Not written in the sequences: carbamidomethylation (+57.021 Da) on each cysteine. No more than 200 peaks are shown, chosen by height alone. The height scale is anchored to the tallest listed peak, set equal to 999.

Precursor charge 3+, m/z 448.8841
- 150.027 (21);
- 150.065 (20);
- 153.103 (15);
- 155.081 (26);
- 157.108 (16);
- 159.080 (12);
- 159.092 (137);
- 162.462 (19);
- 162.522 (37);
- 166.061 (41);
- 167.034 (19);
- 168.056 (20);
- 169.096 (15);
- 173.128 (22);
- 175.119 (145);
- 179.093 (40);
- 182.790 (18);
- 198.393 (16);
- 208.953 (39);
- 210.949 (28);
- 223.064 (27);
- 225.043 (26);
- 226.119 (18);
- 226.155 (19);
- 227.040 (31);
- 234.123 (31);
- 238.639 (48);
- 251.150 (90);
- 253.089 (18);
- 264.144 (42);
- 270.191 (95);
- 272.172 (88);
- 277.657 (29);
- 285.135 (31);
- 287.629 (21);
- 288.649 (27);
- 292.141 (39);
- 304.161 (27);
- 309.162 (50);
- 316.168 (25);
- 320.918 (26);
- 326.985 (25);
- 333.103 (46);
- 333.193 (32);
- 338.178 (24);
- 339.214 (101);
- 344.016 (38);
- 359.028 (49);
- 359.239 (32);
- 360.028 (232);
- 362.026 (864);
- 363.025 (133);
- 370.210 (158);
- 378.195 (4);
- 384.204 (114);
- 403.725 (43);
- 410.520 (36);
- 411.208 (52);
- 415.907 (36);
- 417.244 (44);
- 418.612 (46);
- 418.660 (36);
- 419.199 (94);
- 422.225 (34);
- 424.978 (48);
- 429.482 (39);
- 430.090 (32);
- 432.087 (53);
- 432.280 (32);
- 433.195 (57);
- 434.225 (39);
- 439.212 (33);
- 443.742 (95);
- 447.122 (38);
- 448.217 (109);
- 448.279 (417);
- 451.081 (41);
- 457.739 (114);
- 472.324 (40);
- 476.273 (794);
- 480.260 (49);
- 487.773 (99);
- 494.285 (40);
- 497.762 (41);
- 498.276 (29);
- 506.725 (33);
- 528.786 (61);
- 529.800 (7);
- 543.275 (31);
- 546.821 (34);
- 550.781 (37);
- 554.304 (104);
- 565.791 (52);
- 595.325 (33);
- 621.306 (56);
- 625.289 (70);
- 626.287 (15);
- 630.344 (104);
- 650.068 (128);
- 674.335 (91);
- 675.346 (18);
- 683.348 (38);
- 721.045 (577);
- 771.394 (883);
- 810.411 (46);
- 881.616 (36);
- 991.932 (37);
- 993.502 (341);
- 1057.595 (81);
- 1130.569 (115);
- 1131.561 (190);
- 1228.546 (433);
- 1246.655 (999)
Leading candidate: RLS(ph)HPGHFWK [99%]
Chemical formula: C60H86N19O15P; Share of listed intensity explained: 27%; Backbone bonds with an ion: 6 of 9; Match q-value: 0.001; Order not fixed by the main ion series: R1-L2, S3-H4, W9-K10
Matched peaks: 159.092 imm. W | 238.639 b4-H3PO4^2 | 270.191 b2 | 287.629 b4^2 | 292.141 HPG internal | 309.162 y4^2 | 316.168 y2-NH3 | 333.193 y2 | 339.214 b3-H3PO4 | 384.204 b7-H3PO4^2 | 433.195 b7^2 | 457.739 b8-H3PO4^2 | 476.273 b4-H3PO4 | 480.260 y3 | 506.725 b8^2 | 550.781 b9-H3PO4^2 | 625.289 PGHFW internal | 626.287 PGHFW internal 13C | 630.344 b6-H3PO4 | 674.335 y5 | 771.394 y6

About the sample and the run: The sample is from Carassius carassius. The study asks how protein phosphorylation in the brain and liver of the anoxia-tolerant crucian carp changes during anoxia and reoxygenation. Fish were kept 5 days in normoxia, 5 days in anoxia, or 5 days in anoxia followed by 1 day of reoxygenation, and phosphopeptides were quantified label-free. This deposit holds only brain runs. The sample was digested using trypsin. MS instrument: Q Exactive.